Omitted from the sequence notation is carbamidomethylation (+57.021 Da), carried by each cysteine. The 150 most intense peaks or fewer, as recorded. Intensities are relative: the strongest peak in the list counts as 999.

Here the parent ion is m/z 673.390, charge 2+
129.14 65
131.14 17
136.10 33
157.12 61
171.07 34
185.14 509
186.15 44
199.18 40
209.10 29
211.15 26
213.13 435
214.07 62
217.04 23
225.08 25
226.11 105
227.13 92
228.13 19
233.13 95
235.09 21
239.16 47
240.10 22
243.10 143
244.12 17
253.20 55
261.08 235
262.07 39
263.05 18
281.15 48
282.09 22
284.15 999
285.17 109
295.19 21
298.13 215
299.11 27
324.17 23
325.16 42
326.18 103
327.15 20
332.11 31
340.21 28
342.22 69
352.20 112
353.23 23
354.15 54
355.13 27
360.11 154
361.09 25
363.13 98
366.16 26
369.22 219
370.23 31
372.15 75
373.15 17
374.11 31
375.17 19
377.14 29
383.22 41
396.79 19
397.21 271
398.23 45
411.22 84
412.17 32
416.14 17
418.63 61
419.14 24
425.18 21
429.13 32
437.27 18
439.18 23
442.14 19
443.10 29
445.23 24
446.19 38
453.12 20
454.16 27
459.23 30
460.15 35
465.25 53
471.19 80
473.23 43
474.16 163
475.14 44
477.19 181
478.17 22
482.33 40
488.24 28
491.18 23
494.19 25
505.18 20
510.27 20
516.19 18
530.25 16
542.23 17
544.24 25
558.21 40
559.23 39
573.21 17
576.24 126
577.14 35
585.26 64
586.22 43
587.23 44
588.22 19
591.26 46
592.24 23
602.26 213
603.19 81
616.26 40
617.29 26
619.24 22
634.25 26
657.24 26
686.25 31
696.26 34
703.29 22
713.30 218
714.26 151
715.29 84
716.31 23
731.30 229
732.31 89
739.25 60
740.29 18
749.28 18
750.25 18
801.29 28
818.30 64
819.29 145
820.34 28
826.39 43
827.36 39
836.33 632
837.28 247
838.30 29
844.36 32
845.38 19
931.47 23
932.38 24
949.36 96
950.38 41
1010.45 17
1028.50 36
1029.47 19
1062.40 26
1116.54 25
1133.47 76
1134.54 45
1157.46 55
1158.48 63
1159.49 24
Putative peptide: LVALLPYVNKES (firm)
Monoisotopic mass: 1344.7653 Da; Cleavages seen: 9 of 11; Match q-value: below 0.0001; Residues whose order the peaks leave open: L1-V2, E11-S12
Peak identities:
m/z 235.09: y2+
m/z 363.13: y3+
m/z 477.19: y4+
m/z 576.24: y5+
m/z 739.25: y6+
m/z 836.33: y7+
m/z 949.36: y8+
m/z 1133.47: y10+
m/z 213.13: b2+
m/z 284.15: b3+
m/z 397.21: b4+
m/z 510.27: b5+
m/z 217.04: y2-H2O+
m/z 460.15: y4-NH3+
m/z 818.30: y7-H2O+
m/z 819.29: y7-NH3+
m/z 931.47: y8-H2O+
m/z 932.38: y8-NH3+
m/z 1116.54: y10-NH3+
m/z 185.14: a2+
m/z 369.22: a4+
m/z 482.33: a5+
m/z 136.10: Imm-Y
m/z 398.23: b4+ iso1
m/z 478.17: y4+ iso1
m/z 577.14: y5+ iso1
m/z 740.29: y6+ iso1
m/z 820.34: y7-NH3+ iso1
m/z 837.28: y7+ iso1
m/z 950.38: y8+ iso1
m/z 1134.54: y10+ iso1

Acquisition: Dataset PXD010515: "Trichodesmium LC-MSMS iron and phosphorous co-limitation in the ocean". Sample from Trichodesmium erythraeum IMS101. The sample was digested using trypsin. Instrument for these spectra: Orbitrap Fusion. Fragment masses are of low resolution, good to about 0.5 m/z.